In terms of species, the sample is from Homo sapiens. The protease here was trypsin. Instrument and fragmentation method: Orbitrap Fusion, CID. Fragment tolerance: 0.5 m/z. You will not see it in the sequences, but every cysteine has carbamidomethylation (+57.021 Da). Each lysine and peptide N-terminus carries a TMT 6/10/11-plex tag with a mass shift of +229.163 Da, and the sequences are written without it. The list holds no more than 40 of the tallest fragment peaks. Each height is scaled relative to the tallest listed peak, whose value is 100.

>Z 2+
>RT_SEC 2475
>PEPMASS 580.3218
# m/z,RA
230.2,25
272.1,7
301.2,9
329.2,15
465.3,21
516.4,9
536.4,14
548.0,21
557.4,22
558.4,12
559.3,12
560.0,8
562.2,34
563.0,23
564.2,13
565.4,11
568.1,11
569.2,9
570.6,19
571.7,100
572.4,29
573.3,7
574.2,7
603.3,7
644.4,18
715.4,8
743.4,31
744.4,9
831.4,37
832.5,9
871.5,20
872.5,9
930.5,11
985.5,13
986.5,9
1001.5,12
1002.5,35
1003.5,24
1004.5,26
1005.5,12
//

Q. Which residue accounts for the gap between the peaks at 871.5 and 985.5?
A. Observed difference: 114.0. Matching residue: asparagine (N). Residue mass: 114.0.

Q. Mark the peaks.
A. 516.4 -> y4 | 603.3 -> y5 +S | 831.4 -> y7 +NN | 329.2 -> b1 +V | 557.4 -> b3 +NN | 644.4 -> b4 +S | 743.4 -> b5 +V | 871.5 -> b6 +Q | 985.5 -> b7 +N | 272.1 -> y2-17 | 301.2 -> a1 | 715.4 -> a5 | 571.7 -> precursor-18^2 | 744.4 -> b5 iso1 | 832.5 -> y7 iso1 | 872.5 -> b6 iso1 | 986.5 -> b7 iso1

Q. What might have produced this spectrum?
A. VNNSVQNR
Assignment confidence: confident, 99%